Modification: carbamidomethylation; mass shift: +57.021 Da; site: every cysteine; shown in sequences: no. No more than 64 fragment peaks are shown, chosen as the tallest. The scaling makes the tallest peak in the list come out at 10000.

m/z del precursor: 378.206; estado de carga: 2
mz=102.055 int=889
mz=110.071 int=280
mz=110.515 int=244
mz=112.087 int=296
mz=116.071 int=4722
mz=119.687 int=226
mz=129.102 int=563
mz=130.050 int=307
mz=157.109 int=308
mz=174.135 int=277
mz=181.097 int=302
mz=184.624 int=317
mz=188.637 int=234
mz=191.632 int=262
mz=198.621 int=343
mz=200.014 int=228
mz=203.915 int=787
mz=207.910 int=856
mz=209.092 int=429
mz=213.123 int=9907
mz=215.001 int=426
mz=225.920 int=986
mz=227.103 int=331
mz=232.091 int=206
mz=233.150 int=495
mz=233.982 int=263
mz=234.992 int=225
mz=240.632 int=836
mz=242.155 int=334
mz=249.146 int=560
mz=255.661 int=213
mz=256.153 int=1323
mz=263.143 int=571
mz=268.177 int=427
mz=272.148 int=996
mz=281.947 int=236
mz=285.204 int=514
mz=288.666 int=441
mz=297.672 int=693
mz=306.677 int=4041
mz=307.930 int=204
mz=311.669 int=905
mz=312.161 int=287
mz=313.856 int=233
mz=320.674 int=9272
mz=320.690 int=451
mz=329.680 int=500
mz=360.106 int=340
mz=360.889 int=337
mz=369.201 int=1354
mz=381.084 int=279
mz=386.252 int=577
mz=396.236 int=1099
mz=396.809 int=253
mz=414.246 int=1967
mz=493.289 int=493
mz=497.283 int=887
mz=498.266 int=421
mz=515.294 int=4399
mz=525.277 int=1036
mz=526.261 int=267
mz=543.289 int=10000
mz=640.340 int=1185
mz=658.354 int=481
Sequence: no reliable match

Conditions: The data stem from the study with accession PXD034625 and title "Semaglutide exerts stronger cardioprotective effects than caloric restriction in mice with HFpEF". The origin of the sample is Mus musculus. Sample conditions: material: blood plasma. Digestion enzyme: trypsin. The peptide ions were fragmented by HCD.